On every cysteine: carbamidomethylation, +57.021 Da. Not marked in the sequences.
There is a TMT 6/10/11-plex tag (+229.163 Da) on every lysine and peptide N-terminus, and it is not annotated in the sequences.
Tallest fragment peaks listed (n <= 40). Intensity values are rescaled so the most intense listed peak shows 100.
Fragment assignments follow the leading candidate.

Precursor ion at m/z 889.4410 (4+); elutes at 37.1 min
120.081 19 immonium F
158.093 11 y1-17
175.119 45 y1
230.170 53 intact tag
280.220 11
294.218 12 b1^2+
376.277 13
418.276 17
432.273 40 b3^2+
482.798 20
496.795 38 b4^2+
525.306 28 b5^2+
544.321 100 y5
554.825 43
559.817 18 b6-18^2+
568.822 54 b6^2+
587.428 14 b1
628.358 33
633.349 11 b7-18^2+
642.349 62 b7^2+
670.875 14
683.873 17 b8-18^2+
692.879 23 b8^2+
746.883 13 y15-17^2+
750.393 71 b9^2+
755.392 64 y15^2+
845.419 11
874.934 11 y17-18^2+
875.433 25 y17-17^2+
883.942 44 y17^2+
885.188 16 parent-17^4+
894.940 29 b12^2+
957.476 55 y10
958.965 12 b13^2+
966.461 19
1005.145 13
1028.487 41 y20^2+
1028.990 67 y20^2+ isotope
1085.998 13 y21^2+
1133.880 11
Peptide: KFEEGSFTN[Deamidated]SSDQEPEGLRPSGGDVQAAR
Estimated probability: 0.99
Other possibilities: -
Molecular formula: C145[13C]8H238N40[15N]2O55
Bond coverage: 14 of 28
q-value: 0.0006
From protein: Xin actin-binding repeat-containing protein 1 (Xirp1, O70373)
Protein positions: 129-157
Observed mass: 3553.735 Da
Residues the ladder does not order: F2-E3, S10-D12, P15-R19, P20-D24, V25-A28

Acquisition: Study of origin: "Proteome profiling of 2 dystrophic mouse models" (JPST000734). The sample was taken from Mus musculus. Digestion enzyme: trypsin. MS2 spectra: HCD, acquired on Q Exactive.